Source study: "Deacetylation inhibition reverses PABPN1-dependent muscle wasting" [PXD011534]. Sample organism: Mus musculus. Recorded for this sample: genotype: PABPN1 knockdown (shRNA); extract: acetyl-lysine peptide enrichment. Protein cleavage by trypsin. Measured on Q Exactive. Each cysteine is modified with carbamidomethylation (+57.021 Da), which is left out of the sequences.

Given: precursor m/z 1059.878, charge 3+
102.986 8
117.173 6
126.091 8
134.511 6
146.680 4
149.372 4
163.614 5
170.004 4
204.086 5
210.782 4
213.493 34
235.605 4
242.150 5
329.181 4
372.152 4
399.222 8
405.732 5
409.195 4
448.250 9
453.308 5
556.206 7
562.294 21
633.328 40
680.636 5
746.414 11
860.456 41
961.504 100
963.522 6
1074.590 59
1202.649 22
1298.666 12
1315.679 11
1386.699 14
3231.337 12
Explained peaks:
mz,ion
126.091,immonium K(ac)-NH3
242.150,internal LQ
329.181,internal SLQ
399.222,b3
448.250,y4
562.294,y5
633.328,y6
746.414,y7
860.456,y8
961.504,y9
1074.590,y10
1202.649,y11
1315.679,b11
1386.699,b12
Shortlist:
* LDK(+42.01)FAAEHTIFASNTSSLQITNIANATTR - 90%
Monoisotopic mass: 3176.6102 Da; Share of listed intensity explained: 71%; Backbone bonds with an ion: 11 of 28; Protein's organism: Mus musculus; Order not shown by the fragments: L1-K3, F4-F11, S13-L18, A26-R29